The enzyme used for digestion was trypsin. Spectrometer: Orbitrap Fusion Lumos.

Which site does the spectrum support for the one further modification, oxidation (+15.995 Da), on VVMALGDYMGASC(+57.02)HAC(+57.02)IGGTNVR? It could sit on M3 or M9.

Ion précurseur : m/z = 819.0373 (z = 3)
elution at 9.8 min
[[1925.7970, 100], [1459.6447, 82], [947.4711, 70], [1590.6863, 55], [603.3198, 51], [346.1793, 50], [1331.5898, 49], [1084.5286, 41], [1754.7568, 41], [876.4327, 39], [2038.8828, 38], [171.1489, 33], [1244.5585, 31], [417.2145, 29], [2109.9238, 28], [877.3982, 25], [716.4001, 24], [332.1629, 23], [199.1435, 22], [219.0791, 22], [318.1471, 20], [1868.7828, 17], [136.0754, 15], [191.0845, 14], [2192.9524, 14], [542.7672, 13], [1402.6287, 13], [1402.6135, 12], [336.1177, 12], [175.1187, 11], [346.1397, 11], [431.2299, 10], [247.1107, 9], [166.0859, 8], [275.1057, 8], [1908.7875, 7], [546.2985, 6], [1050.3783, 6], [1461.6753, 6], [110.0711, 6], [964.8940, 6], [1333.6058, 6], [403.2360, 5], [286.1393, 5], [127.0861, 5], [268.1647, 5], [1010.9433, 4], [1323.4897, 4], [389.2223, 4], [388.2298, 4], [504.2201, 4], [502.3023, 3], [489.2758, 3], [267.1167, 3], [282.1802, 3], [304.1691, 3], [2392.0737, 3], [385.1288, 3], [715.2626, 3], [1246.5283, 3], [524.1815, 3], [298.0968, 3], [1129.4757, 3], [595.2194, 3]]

The residue carrying it is M3: VVM(+15.99)ALGDYMGASC(+57.02)HAC(+57.02)IGGTNVR. A fit to b3 at 346.1793, y15 at 1590.6863 and y18 at 1925.7970 is obtained with M3 and not with M9.

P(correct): 99%
Assigned peaks:
m/z 175.1187: y1
m/z 388.2298: y3
m/z 489.2758: y4
m/z 546.2985: y5
m/z 603.3198: y6
m/z 716.4001: y7
m/z 876.4327: y8
m/z 947.4711: y9
m/z 1084.5286: y10
m/z 542.7672: y10++
m/z 1244.5585: y11
m/z 1331.5898: y12
m/z 1402.6287: y13
m/z 1459.6447: y14
m/z 1590.6863: y15
m/z 1868.7828: y17
m/z 1925.7970: y18
m/z 2038.8828: y19
m/z 2109.9238: y20
m/z 199.1435: b2
m/z 346.1793: b3
m/z 417.2145: b4
m/z 1908.7875: y18-NH3
m/z 1010.9433: y19-H2O++
m/z 2192.9524: y21-CH4SO
m/z 282.1802: b3-CH4SO
m/z 171.1489: a2
m/z 389.2223: a4
m/z 191.0845: M(+15.99)A-CO internal
m/z 219.0791: M(+15.99)A internal
m/z 247.1107: VM(+15.99) internal
m/z 286.1393: LGD internal
m/z 298.0968: C(+57.02)H internal
m/z 318.1471: VM(+15.99)A internal
m/z 332.1629: M(+15.99)AL internal
m/z 336.1177: GDY internal
m/z 385.1288: SC(+57.02)H internal
m/z 431.2299: VM(+15.99)AL internal
m/z 110.0711: Imm-H
m/z 136.0754: Imm-Y